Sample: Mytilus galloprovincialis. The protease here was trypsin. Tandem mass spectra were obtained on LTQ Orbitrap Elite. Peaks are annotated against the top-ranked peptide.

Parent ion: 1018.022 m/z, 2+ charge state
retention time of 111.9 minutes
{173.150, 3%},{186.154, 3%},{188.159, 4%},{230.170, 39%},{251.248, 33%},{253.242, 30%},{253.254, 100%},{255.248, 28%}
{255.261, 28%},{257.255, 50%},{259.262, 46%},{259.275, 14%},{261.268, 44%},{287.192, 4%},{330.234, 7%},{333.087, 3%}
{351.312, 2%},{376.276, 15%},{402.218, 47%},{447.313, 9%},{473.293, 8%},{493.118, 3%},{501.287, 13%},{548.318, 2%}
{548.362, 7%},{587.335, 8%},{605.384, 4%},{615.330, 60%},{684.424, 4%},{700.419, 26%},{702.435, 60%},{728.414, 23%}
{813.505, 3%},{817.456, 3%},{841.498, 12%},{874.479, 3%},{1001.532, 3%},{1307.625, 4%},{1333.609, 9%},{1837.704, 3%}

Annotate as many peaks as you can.
376.276 y(1) +K[TMT6plex], 447.313 y(2) +A, 548.362 y(3) +T, 605.384 y(4) +G, 702.435 y(5) +P, 817.456 y(6) +D, 874.479 y(7) +G, 1307.625 y(10) +LC[Carbamidomethyl]C[Carbamidomethyl], 287.192 b(1) +[TMT6plex]-G, 402.218 b(2) +D, 501.287 b(3) +V, 615.330 b(4) +N, 728.414 b(5) +I, 841.498 b(6) +L, 1001.532 b(7) +C[Carbamidomethyl], 1333.609 b(10) +C[Carbamidomethyl]GD, 684.424 y(5)-H2O, 473.293 a(3), 587.335 a(4), 700.419 a(5), 813.505 a(6), 333.087 internal-C[Carbamidomethyl]GD, 493.118 internal-C[Carbamidomethyl]C[Carbamidomethyl]GD, 230.170 whole tag

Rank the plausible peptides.
[TMT6plex]-GDVNILC[Carbamidomethyl]C[Carbamidomethyl]GDPGTAK[TMT6plex] [near certain]

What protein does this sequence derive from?
DNA replication licensing factor MCM2 (MGAL_10B053818, A0A8B6EC17), residues 503 to 517.

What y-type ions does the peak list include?
y1, y2, y3, y4, y5, y6, y7 and y10.

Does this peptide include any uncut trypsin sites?
No, none.